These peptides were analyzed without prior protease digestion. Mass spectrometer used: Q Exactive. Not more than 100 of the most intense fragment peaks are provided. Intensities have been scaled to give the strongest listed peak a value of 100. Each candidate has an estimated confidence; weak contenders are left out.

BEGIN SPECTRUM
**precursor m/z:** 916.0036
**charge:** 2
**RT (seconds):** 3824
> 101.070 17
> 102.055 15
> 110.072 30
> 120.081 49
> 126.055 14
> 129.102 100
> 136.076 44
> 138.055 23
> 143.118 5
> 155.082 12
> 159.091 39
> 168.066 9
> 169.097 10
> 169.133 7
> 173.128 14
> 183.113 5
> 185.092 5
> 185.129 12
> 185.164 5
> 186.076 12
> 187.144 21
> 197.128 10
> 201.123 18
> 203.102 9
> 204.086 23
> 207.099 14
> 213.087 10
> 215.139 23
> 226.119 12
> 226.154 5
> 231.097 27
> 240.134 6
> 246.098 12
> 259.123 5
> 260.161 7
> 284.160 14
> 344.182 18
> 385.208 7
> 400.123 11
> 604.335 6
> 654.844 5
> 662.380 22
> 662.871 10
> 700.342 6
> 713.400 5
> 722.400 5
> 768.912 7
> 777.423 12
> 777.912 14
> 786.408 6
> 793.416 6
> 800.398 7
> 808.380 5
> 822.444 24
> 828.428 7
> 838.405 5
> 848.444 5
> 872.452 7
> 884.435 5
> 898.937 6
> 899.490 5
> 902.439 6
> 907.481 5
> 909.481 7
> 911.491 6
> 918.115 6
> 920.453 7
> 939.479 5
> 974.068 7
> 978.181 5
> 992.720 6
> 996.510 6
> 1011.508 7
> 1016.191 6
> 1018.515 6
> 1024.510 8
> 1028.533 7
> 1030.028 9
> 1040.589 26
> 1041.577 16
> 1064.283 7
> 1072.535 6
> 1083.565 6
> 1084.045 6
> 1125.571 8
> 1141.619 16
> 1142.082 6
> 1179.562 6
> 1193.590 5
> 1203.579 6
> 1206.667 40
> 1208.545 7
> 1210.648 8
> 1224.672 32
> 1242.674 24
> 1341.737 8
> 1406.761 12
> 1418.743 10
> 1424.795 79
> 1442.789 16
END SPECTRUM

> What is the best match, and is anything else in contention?
1. TLWNGQKLVTTVTEIAG (99%)

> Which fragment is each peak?
1424.795: b13-18, 159.091: immonium W, 1224.672: b11-18, 1040.589: b9, 1242.674: b11, 215.139: b2, 662.380: b12-18^2+, 187.144: a2, 344.182: int(TEI), 101.070: immonium Q, 1442.789: b13, 1141.619: b10, 102.055: immonium E, 777.912: b14-17^2+, 777.423: b14-18^2+, 662.871: b12-17^2+, 197.128: b2-18, 1341.737: b12, 260.161: y3, 872.452: y9-18, 828.428: b7, 786.408: b14^2+, 700.342: b6, 907.481: precursor-17^2+, 713.400: b13-17^2+

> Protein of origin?
Adenylyl cyclase-associated protein 1 (Cap1, P40124), residues 458 to 474.

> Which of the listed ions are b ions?
b2, b6, b7, b9, b10, b11, b12, b13 and b14.

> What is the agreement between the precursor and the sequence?
Since the calculated m/z is 916.0016, the error works out to +2.1 ppm.